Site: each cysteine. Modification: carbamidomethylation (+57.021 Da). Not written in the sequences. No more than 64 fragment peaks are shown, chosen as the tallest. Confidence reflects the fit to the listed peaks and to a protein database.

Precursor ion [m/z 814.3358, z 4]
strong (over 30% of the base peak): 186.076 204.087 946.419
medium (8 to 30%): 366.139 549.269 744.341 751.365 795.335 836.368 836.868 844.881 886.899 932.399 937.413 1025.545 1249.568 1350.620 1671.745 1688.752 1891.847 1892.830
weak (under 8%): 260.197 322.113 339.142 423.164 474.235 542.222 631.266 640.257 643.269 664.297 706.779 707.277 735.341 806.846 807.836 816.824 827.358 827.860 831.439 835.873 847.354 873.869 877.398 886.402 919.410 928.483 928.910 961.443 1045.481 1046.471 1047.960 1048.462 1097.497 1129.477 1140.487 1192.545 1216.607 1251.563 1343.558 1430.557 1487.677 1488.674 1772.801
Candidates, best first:
1) SNHTGFLHMDCEIK, glycosylated (about 1566 Da of glycan, composition uncertain) (90%)
Annotated peaks:
260.197	y2
549.269	y4
664.297	y5
795.335	y6
932.399	y7
1045.481	y8
1192.545	y9
1249.568	y10
1350.620	y11
1487.677	y12
744.341	y12(2+)
339.142	b3
1140.487	b10
735.341	y12-H2O(2+)
322.113	b3-NH3
423.164	b4-NH3
877.398	b8-NH3
706.779	b12-NH3(2+)
186.076	oxonium HexNAc-H2O
204.087	oxonium HexNAc
366.139	oxonium HexHexNAc
844.881	Y0(2+)
946.419	Y1(2+)
1047.960	Y2(2+)
1688.752	Y0
1891.847	Y1
707.277	b12-NH3(2+) iso1
1048.462	Y2(2+) iso1
1488.674	y12 iso1

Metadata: The sample was taken from Homo sapiens. Anti-HA immunoprecipitation from DDM RIPA lysates; on-bead urea denaturation, TCEP/chloroacetamide, LysC/trypsin digest, HLB desalting; nanoLC C18 50 cm, 60 min gradient, Q Exactive DDA top10 HCD. Conditions of this sample: material: cells (anti-HA immunoprecipitate); genotype: HA-iRhom2 wild type; treatment: GFP control; medium: DMEM high glucose with 10% FBS; extract: anti-HA pull-down, on-bead tryptic digest. Protease for the digest: trypsin. Instrument: Q Exactive, HCD.